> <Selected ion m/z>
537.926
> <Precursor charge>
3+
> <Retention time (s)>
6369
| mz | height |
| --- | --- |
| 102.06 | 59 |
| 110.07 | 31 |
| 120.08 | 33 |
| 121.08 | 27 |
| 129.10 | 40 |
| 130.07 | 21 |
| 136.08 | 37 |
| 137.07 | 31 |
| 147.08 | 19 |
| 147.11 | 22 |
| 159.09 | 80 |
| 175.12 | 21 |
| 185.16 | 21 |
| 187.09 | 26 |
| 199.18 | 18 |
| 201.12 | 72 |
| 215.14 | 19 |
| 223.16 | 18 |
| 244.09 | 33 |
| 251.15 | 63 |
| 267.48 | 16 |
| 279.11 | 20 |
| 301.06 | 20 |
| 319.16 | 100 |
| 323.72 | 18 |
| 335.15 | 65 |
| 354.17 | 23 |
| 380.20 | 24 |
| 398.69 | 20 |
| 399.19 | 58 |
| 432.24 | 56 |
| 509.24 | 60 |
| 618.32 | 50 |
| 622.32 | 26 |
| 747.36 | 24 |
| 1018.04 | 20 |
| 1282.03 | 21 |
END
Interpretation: LHEEINEEWIGDK 0.99
Explained intensity: 52%
Backbone bonds with an ion: 9 of 12
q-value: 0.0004
Neutral mass: 1610.756 Da
Order not shown by the fragments: L1-H2, N6-E7, G11-D12
Ion assignments: Imm-E = 102.06 | Imm-H = 110.07 | y1-H2O = 129.10 | y1 = 147.11 | Imm-W = 159.09 | a2 = 223.16 | int. NE = 244.09 | b2 = 251.15 | y3 = 319.16 | b3 = 380.20 | y4 = 432.24 | b4 = 509.24 | y5 = 618.32 | b5 = 622.32 | y6 = 747.36

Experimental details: Species sampled: Physcomitrium patens. Protease: trypsin. Instrument: Q Exactive (fragmentation by HCD).